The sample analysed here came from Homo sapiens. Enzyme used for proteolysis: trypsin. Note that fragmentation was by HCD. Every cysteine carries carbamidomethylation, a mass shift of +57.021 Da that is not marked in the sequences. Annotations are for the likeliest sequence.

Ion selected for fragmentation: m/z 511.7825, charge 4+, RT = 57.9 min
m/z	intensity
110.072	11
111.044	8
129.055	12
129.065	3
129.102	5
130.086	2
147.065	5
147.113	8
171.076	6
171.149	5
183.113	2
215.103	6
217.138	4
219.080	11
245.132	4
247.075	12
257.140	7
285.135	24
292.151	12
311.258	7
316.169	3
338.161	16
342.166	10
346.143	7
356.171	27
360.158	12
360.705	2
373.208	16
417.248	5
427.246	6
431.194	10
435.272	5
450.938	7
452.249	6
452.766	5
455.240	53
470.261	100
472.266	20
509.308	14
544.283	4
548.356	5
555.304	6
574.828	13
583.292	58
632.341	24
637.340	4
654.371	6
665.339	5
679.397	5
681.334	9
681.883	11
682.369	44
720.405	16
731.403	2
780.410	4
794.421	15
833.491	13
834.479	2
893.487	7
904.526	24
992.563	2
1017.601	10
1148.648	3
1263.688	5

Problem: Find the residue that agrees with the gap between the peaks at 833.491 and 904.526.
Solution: The interval measures 71.035 and matches alanine (A), residue mass 71.037.

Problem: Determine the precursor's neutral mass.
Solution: Taking the proton mass 1.00728 off the m/z and then multiplying by 4 gives 2043.101 Da.

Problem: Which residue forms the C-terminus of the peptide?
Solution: It is lysine (K).

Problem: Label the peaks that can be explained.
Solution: 110.072 = immonium H, 129.102 = y1-H2O, 130.086 = y1-NH3, 147.113 = y1, 215.103 = internal-VD, 217.138 = internal-ML-CO, 219.080 = internal-DM-CO, 245.132 = internal-ML, 247.075 = internal-DM, 257.140 = a2, 285.135 = b2, 292.151 = b5(2+), 316.169 = internal-MLA, 338.161 = b3-H2O, 346.143 = internal-VDM, 356.171 = b3, 360.158 = internal-DML, 360.705 = y6(2+), 373.208 = y3, 417.248 = y7(2+), 427.246 = a4, 431.194 = internal-DMLA, 435.272 = internal-LALH, 452.249 = y4-H2O, 452.766 = y8(2+), 455.240 = b4, 470.261 = y4, 509.308 = y9(2+), 574.828 = y10(2+), 632.341 = y11(2+), 654.371 = a6, 665.339 = b6-NH3, 681.883 = y12(2+), 682.369 = b6, 720.405 = y6, 731.403 = y13(2+), 833.491 = y7, 904.526 = y8, 1017.601 = y9, 1148.648 = y10, 1263.688 = y11

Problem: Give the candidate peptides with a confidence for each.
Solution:
- HFAVQVVDMLALHLPPEK: 99%

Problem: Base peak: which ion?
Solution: The signal at m/z 470.261 is annotated y4: the last 4 residues (PPEK), charge 1+.

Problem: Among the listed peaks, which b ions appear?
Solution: b2, b3, b4, b5 and b6.

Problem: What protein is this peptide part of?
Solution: Importin-4 (IPO4, Q8TEX9), residues 331 to 348.